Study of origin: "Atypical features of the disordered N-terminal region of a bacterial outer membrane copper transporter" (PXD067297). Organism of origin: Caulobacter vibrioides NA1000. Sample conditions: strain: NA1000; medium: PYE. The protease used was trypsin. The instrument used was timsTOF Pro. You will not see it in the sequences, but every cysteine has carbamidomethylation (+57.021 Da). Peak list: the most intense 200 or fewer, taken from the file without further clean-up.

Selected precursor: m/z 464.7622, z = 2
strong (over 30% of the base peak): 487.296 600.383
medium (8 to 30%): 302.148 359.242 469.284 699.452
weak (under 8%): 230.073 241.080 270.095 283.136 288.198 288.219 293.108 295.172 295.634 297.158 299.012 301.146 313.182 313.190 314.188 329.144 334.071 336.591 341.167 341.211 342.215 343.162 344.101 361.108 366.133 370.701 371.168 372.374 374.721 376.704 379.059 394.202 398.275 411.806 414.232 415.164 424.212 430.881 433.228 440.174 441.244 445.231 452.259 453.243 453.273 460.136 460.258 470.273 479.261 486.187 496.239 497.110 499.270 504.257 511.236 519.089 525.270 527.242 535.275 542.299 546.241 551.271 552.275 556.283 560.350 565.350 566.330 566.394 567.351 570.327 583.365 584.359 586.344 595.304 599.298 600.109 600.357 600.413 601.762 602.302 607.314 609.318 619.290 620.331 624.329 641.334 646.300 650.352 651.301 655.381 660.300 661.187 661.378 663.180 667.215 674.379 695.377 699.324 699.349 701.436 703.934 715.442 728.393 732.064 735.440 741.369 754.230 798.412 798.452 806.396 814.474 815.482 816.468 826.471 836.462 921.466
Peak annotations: 288.198 y2, 359.242 y3, 487.296 y4, 600.383 y5, 699.452 y6, 814.474 y7, 230.073 b3, 329.144 b4, 641.334 b7, 469.284 y4-H2O, 470.273 y4-NH3, 583.365 y5-NH3, 424.212 b5-H2O, 552.275 b6-H2O, 815.482 y7 iso1
Likeliest peptide: GGDVIQALR (99%)
Chemical formula: C39H69N13O13
Intensity explained: 48%
Backbone bonds with an ion: 6 of 8
From protein: DUF2849 domain-containing protein (CCNA_01176, A0A0H3C8U1)
Residues: 93-101
Species: Caulobacter vibrioides
Precursor neutral mass: 927.510 Da
Specificity: one end was not made by the enzyme
Residues the ladder does not order: L8-R9